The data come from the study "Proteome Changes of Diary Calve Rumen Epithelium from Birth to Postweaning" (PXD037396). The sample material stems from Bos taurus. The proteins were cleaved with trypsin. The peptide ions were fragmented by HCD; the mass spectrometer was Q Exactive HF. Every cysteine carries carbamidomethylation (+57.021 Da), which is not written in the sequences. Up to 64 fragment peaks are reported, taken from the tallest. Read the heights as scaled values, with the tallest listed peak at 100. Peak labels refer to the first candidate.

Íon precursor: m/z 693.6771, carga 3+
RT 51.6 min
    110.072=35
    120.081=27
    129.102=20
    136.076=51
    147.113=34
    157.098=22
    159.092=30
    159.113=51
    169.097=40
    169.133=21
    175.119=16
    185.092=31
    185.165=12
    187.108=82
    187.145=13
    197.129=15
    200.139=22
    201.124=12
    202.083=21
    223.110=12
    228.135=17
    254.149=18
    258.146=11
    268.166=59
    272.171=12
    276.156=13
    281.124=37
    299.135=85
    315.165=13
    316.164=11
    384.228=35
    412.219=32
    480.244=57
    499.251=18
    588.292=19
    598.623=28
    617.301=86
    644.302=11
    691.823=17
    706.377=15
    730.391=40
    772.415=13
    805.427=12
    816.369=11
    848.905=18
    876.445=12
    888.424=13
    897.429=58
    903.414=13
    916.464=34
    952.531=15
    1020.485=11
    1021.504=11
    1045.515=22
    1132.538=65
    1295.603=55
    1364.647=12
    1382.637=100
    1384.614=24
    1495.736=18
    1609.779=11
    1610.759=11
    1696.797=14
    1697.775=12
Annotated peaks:
  147.113 y1 +K
  276.156 y2 +E
  480.244 y4 +GF
  617.301 y5 +H
  730.391 y6 +L
  916.464 y7 +W
  1045.515 y8 +E
  1132.538 y9 +S
  1295.603 y10 +Y
  1382.637 y11 +S
  691.823 y11^2+
  1495.736 y12 +L
  1609.779 y13 +N
  1696.797 y14 +S
  848.905 y14^2+
  897.429 y15^2+ +P
  598.623 y15^3+
  187.108 b2 +VS
  129.102 y1-18
  258.146 y2-18
  1364.647 y11-18
  888.424 y15-18^2+
  169.097 b2-18
  268.166 b3-18
  159.113 a2
  157.098 internal PS-28
  169.133 internal VP-28
  185.092 internal PS
  197.129 internal VP
  200.139 internal NL-28
  201.124 internal LS
  202.083 internal SN
  228.135 internal NL
  281.124 internal PSN-18
  299.135 internal PSN
  315.165 internal SNL
  412.219 internal PSNL
  499.251 internal PSNLS
  110.072 imm H
  120.081 imm F
  136.076 imm Y
  159.092 imm W
Candidate: VSVPSNLSYSEWLHGFEK
Confidence in the match: 0.99
Modifications: none
Calculated monoisotopic mass: 2078.0109 Da
Error: -0.7 ppm
Share of listed intensity explained: 82%
Bond coverage: 15 of 17
Taxon: Bos taurus
Neutral mass: 2078.009 Da